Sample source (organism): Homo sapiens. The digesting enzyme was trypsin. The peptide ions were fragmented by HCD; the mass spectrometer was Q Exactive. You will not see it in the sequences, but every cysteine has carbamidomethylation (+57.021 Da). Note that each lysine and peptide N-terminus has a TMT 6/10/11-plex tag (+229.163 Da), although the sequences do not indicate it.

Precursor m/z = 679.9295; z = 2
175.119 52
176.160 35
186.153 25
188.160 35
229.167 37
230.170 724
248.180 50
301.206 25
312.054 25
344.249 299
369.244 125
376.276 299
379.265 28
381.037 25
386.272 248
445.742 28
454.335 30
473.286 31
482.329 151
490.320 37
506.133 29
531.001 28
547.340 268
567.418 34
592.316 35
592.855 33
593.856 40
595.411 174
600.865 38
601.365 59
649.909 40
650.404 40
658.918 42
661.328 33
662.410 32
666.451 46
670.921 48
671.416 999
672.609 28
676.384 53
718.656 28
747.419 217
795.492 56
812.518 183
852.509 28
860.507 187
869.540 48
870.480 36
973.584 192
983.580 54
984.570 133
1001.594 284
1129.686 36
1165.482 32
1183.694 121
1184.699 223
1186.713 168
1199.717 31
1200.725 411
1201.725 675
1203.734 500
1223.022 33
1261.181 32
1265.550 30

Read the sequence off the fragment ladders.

With a charge of 2+, the precursor at m/z 679.9295 amounts to 1357.844 Da as a neutral molecule.

Reading from the C-terminal end, the y series starts at water plus a proton (19.018):
y1 376.276: +357.258 = K(+229.16)
y2 490.320: +114.044 = N
y3 547.340: +57.020 = G
y4 676.384: +129.044 = E
y5 747.419: +71.035 = A
y6 860.507: +113.088 = L/I
y7 973.584: +113.077 = L/I
From the final y ion to the full peptide (MH+): 385.27 = R with the terminal +229.16

b-ion ladder, read starting at the N-terminus, from a single proton (1.007):
b1 386.272: +385.265 = R with the terminal +229.16
b? 812.518: +426.246 = an unread stretch
b? 869.540: +57.022 = G
b? 983.580: +114.040 = N
From the end of the b ladder to the whole peptide (MH+, less water): 357.26 = K(+229.16)

Matched to RLIAEGNK, 1357.845 Da calc. Telling L from I takes more than these masses.

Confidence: almost certain
Annotated peaks: 230.170 [intact tag]; 376.276 [y(1)]; 386.272 [b(1)]; 482.329 [b(2)-NH3]; 490.320 [y(2)]; 547.340 [y(3)]; 595.411 [b(3)-NH3]; 666.451 [b(4)-NH3]; 670.921 [precursor-H2O++]; 671.416 [precursor-NH3++]; 676.384 [y(4)]; 747.419 [y(5)]; 795.492 [b(5)-NH3]; 812.518 [b(5)]; 852.509 [b(6)-NH3]; 860.507 [y(6)]; 869.540 [b(6)]; 973.584 [y(7)]; 983.580 [b(7)]